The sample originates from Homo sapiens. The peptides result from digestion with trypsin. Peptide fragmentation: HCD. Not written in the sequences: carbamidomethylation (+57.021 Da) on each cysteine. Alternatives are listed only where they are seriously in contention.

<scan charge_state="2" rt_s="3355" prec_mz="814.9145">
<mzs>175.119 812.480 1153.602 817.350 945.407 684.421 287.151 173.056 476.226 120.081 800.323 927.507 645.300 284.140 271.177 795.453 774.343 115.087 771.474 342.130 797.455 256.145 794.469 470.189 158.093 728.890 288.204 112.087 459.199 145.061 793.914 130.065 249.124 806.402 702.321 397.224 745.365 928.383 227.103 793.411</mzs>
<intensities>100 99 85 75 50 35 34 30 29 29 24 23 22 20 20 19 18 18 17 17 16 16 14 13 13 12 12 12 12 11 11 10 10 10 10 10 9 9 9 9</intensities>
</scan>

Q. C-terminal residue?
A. Arginine (R).

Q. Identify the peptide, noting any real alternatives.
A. [Carbamyl]-EFRPEDQPWLLR
Confidence in the match: 99%

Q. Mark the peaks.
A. 175.119: y1, 812.480: y6, 1153.602: y9, 817.350: b6, 945.407: b7, 684.421: y5, 173.056: b1, 476.226: b3, 120.081: imm F, 800.323: b6-NH3, 927.507: y7, 284.140: int. PW, 271.177: y2-NH3, 795.453: y6-NH3, 342.130: int. PED, 256.145: int. PW-CO, 470.189: int. PEDQ, 158.093: y1-NH3, 728.890: y11++, 288.204: y2, 112.087: imm R-NH3, 459.199: b3-NH3, 145.061: a1, 806.402: prec-NH3++, 702.321: b5, 397.224: int. PWL, 928.383: b7-NH3, 227.103: int. PE

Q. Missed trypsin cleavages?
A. There are none.